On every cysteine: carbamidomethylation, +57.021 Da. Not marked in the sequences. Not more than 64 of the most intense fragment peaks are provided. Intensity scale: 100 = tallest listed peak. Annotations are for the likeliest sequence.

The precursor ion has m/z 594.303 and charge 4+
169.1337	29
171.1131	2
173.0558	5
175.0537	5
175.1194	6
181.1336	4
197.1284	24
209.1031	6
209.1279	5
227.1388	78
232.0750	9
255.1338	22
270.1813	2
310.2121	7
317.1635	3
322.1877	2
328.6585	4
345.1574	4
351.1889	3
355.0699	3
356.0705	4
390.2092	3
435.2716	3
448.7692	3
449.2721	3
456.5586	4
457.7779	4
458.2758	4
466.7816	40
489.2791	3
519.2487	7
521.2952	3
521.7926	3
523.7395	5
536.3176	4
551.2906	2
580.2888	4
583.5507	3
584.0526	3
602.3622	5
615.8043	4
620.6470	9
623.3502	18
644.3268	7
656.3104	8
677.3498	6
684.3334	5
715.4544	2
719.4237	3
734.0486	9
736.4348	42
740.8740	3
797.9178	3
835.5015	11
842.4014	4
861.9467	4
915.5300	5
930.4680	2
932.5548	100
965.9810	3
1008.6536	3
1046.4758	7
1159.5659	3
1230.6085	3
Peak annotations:
y(1)	175.1194
y(3)	390.2092
y(4)	519.2487
y(5)	656.3104
y(5)++	328.6585
y(8)	1046.4758
y(8)++	523.7395
y(9)	1159.5659
y(9)++	580.2888
y(10)	1230.6085
y(10)++	615.8043
y(11)++	684.3334
y(11)+++	456.5586
y(12)++	740.8740
y(14)++	861.9467
y(15)++	930.4680
y(15)+++	620.6470
y(16)++	965.9810
y(16)+++	644.3268
y(17)+++	677.3498
y(19)+++	734.0486
b(1)	175.0537
b(2)	232.0750
b(3)	345.1574
a(3)	317.1635
internal GIV	270.1813
internal LHA	322.1877
internal ILHA	435.2716
Matches:
* [Carbamyl]-MGIVAHEILHALGFWHEQSR (probable)
Modifications: carbamylation on the N-terminus | Formula: C107H160N32O28S | Calculated monoisotopic mass: 2373.1801 Da | Intensity explained: 23% | Backbone bonds with an ion: 15 of 19 | Taxon: Nematostella vectensis | Measured neutral mass: 2373.183 Da | Order taken from the database: E7-I8, G13-W15, Q18-S19

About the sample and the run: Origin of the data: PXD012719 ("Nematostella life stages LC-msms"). The material is from Nematostella vectensis. Enzyme used for proteolysis: trypsin. The instrument in this experiment was Q Exactive; ions were fragmented by HCD.